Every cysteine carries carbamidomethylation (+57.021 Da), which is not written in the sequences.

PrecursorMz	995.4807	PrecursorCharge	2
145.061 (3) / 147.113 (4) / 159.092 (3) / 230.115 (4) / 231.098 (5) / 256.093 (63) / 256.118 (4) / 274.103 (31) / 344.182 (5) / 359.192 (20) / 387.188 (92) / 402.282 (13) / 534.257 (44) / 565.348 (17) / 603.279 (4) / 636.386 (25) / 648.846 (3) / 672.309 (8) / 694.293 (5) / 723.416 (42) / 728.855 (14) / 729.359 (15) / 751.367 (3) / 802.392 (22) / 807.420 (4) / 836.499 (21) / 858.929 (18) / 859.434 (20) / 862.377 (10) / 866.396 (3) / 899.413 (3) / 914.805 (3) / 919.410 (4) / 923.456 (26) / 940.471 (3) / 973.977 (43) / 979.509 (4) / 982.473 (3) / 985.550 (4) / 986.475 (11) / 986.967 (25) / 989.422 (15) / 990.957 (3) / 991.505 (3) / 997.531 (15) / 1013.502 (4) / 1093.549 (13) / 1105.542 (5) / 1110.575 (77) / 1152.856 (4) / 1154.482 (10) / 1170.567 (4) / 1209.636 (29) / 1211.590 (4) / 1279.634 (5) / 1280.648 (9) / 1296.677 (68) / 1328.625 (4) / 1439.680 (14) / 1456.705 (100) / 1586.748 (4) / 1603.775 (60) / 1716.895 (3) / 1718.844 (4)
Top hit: [Carbamyl]-TELFCSVNCLSAYRVK
Conf.: near certain, 99%
Other candidates: n/a
Mods: carbamylation on the N-terminus; Precursor error: +1.0 ppm; Bonds covered: 13 of 15; From protein: Zinc finger MYM-type protein 4 (ZMYM4, Q5VZL5); Position in protein: 553-568; Measured neutral mass: 1988.947 Da; Residues whose order the peaks leave open: N8-C9, R14-V15
Fragment assignments:
145.061 (3) (b(1)) / 147.113 (4) (y(1)) / 159.092 (3) (?) / 230.115 (4) (?) / 231.098 (5) (?) / 256.093 (63) (b(2)-H2O) / 256.118 (4) (?) / 274.103 (31) (b(2)) / 344.182 (5) (?) / 359.192 (20) (a(3)) / 387.188 (92) (b(3)) / 402.282 (13) (y(3)) / 534.257 (44) (b(4)) / 565.348 (17) (y(4)) / 603.279 (4) (?) / 636.386 (25) (y(5)) / 648.846 (3) (y(11)²⁺) / 672.309 (8) (?) / 694.293 (5) (b(5)) / 723.416 (42) (y(6)) / 728.855 (14) (y(12)²⁺) / 729.359 (15) (y(12)²⁺ 13C) / 751.367 (3) (?) / 802.392 (22) (y(13)²⁺) / 807.420 (4) (?) / 836.499 (21) (y(7)) / 858.929 (18) (y(14)²⁺) / 859.434 (20) (y(14)²⁺ 13C) / 862.377 (10) (b(7)-H2O) / 866.396 (3) (?) / 899.413 (3) (?) / 914.805 (3) (?) / 919.410 (4) (?) / 923.456 (26) (y(15)²⁺) / 940.471 (3) (?) / 973.977 (43) (?) / 979.509 (4) (y(8)-NH3) / 982.473 (3) (?) / 985.550 (4) (?) / 986.475 (11) (p-H2O²⁺) / 986.967 (25) (p-NH3²⁺) / 989.422 (15) (?) / 990.957 (3) (?) / 991.505 (3) (?) / 997.531 (15) (?) / 1013.502 (4) (?) / 1093.549 (13) (y(9)-NH3) / 1105.542 (5) (?) / 1110.575 (77) (y(9)) / 1152.856 (4) (?) / 1154.482 (10) (?) / 1170.567 (4) (?) / 1209.636 (29) (y(10)) / 1211.590 (4) (?) / 1279.634 (5) (y(11)-NH3) / 1280.648 (9) (?) / 1296.677 (68) (y(11)) / 1328.625 (4) (?) / 1439.680 (14) (y(12)-NH3) / 1456.705 (100) (y(12)) / 1586.748 (4) (y(13)-NH3) / 1603.775 (60) (y(13)) / 1716.895 (3) (?) / 1718.844 (4) (?)

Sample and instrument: The material is from Homo sapiens. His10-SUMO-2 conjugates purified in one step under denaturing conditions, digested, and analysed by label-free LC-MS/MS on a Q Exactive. Sample conditions: strain: U2OS; treatment: hydroxyurea; time: 2 h; extract: His10-SUMO-2 conjugate purification (denaturing). The proteins were cleaved with trypsin. Fragmentation: HCD.